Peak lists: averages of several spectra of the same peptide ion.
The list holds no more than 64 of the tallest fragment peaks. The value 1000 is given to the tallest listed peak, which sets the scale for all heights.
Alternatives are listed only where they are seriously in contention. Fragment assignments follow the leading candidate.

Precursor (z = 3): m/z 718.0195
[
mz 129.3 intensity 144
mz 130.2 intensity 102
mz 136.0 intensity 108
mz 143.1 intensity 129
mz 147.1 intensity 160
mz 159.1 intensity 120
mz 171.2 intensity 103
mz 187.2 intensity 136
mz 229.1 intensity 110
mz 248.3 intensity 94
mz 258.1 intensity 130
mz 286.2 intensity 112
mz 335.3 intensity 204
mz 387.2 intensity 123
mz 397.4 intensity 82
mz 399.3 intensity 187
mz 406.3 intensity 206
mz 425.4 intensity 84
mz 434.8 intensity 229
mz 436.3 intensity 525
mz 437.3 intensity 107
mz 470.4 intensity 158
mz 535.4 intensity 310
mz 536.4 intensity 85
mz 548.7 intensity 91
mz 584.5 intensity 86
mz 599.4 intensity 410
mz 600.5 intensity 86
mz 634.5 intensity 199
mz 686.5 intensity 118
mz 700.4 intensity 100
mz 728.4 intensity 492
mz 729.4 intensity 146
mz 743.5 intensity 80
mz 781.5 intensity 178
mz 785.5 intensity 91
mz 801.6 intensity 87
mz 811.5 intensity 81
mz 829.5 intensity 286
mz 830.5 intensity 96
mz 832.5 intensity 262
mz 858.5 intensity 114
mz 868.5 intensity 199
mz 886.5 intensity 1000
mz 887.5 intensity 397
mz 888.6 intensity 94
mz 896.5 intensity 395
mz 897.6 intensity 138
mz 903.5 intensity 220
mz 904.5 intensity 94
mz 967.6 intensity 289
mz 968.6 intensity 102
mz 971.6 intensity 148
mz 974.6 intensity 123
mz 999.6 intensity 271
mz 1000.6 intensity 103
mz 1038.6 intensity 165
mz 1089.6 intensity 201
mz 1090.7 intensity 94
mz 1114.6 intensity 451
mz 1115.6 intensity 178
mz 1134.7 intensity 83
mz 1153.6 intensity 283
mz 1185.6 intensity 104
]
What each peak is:
y1	147.1
y2	248.3
y3	335.3
y4	436.3
y5	535.4
y6	634.5
y7	781.5
y8	896.5
y9	967.6
y10	1038.6
y11	1153.6
b3	399.3
b4	470.4
b5	599.4
b6	728.4
b7	829.5
b8	886.5
b9	999.6
b10	1114.6
b11	1185.6
b13^2	686.5
b7-H2O	811.5
b11-H2O^2	584.5
a6	700.4
a8	858.5
a9	971.6
b8-H2O or y17-H2O^2	868.5
y4 iso1	437.3
y5 iso1	536.4
b5 iso1	600.5
b6 iso1	729.4
b7 iso1	830.5
b8 iso1	887.5
y8 iso1	897.6
y9 iso1	968.6
b9 iso1	1000.6
b10 iso1	1115.6
Best hit: RIEAEETGLDAADM(+15.99)VVTSTK [0.99]
Theoretical neutral mass: 2151.0365 Da | Cleavages seen: 17 of 19

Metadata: Taxonomy: Zea mays. Peptide fragmentation: HCD. Fragment tolerance: 0.5 m/z.